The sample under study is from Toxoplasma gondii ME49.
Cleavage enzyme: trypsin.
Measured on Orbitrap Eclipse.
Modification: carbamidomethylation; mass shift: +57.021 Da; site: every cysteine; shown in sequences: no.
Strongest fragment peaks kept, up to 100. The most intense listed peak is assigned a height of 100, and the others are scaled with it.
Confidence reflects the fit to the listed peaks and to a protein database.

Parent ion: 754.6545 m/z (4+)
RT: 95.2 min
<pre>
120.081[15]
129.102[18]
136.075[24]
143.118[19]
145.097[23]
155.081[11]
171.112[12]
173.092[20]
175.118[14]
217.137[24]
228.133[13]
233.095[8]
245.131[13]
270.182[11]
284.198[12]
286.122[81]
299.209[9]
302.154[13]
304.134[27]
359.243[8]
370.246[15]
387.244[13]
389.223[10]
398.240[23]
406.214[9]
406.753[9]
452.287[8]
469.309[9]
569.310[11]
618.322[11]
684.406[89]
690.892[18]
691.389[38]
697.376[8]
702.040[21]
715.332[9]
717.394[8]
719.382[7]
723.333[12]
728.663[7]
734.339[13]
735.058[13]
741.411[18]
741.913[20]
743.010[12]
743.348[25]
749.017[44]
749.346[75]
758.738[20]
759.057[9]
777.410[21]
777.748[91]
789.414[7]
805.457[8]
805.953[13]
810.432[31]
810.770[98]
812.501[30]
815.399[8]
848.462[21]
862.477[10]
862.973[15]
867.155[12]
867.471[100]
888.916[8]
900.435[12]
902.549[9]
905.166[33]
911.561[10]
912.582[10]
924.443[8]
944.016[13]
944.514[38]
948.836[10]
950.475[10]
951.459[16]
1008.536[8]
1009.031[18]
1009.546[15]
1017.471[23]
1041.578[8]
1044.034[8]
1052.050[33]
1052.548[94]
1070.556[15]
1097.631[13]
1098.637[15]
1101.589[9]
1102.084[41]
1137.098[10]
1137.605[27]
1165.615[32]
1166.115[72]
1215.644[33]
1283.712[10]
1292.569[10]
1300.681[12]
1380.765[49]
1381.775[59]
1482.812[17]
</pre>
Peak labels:
ion	m/z
y1+	175.118
y3+	359.243
y6+	684.406
y7+	812.501
y7++	406.753
y8+	911.561
y10+	1097.631
y11+	1283.712
y12+	1380.765
y12++	690.892
y13++	741.411
y14++	805.457
y15++	862.477
y16++	944.016
y17++	1008.536
y18++	1052.050
y19++	1101.589
y20++	1137.098
y21++	1165.615
y21+++	777.410
b2+	173.092
b3+	304.134
b23+++	810.432
y7-NH3++	398.240
b2-H2O+	155.081
b3-H2O+	286.122
b6-H2O+	569.310
b20-H2O++	1044.034
a2+	145.097
int. VGA	228.133
int. GIV	270.182
int. LGI	284.198
int. MLG	302.154
Imm-Y	136.075
y13++ iso1	741.913
y14++ iso1	805.953
y15++ iso1	862.973
y17++ iso1	1009.031
y10+ iso1	1098.637
y21++ iso1	1166.115
y12+ iso1	1381.775
Call: ATMLGIVGAVSEYNKTPWGEVKPVEAIR (confident, 99%)
Chemical formula: C136H219N35O40S; Calculated mass: 3014.5899 Da; Explained intensity: 42%; Source protein: Mitochondrial association factor 1 form a1 (MAF1a1, S8GJB7); Residues: 342-369; Order not shown by the fragments: A1-T2, L4-V7, G19-E20, V24-E25, A26-I27